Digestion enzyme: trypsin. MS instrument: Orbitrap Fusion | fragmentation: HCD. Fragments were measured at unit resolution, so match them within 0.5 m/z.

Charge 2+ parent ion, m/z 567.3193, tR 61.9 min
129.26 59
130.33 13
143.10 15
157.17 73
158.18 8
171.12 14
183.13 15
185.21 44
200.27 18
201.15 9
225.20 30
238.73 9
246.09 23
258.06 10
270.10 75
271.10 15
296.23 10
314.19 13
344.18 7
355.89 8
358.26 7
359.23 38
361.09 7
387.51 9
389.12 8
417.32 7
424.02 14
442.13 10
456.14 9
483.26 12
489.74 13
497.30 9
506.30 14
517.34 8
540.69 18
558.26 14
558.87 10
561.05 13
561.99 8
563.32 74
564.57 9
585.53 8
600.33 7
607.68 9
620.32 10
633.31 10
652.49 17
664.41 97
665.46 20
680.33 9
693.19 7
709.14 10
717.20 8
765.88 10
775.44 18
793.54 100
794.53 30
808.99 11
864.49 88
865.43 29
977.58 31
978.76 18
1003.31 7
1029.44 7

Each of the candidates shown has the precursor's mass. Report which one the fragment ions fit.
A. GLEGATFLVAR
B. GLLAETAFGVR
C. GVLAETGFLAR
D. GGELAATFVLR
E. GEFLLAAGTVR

Selected: C, GVLAETGFLAR. Compare the matched b and y ions: 4 for A, 2 for B, 12 for C, 3 for D and 1 for E.

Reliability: 99%
Explained peaks: a_2 129.26; b_2 157.17; y_2 246.09; b_3 270.10; y_3 359.23; y_4 506.30; precursor-18(2+) 558.26; y_5 563.32; a_7 600.33; y_6 664.41; y_6 13C 665.46; b_8 775.44; y_7 793.54; y_7 13C 794.53; y_8 864.49; y_8 13C 865.43; y_9 977.58; y_9 13C 978.76